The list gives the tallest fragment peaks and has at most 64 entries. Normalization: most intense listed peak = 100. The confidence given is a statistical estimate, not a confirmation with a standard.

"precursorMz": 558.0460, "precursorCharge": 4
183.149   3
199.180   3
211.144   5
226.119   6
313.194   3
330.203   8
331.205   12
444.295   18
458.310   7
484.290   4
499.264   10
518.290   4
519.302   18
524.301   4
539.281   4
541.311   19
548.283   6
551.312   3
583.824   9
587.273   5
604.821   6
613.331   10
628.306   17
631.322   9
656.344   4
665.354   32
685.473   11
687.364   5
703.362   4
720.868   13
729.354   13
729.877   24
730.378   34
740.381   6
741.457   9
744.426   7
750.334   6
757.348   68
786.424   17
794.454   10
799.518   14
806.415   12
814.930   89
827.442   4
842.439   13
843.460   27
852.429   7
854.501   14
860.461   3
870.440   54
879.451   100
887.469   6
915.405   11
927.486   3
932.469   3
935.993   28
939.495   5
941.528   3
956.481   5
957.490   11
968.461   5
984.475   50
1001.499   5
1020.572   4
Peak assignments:
519.302: y9++
583.824: y10++
656.344: y11-H2O++
665.354: y11++
720.868: y12-H2O++
729.877: y12++
730.378: y12++ iso1
786.424: y13++
806.415: y14-NH3++
814.930: y14++
870.440: b16-NH3++
879.451: y15++
927.486: y16-NH3++
935.993: y16++
1020.572: y9-NH3+
Putative peptide: STGLIEGLEYEHRVTAINAR
Reliability: 0.90
Competing matches: none found
Modifications: none
Molecular formula: C96H157N29O32
Calculated monoisotopic mass: 2228.1549 Da
Explained intensity: 47%
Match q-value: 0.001
Protein match: Titin (Ttn, A2ASS6)
Taxon: Mus musculus
Observed mass: 2228.155 Da
Residues whose order the peaks leave open: S1-L4, H12-R20

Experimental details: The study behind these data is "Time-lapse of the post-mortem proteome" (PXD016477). Sampled organism(s): Mus musculus. Sample conditions: strain: CBB6F1; material: mandible (dentary); genotype: wild type; treatment: post-mortem at 21 °C; time: 24 h post-mortem. The digesting enzyme was trypsin. The spectra were recorded on Q Exactive.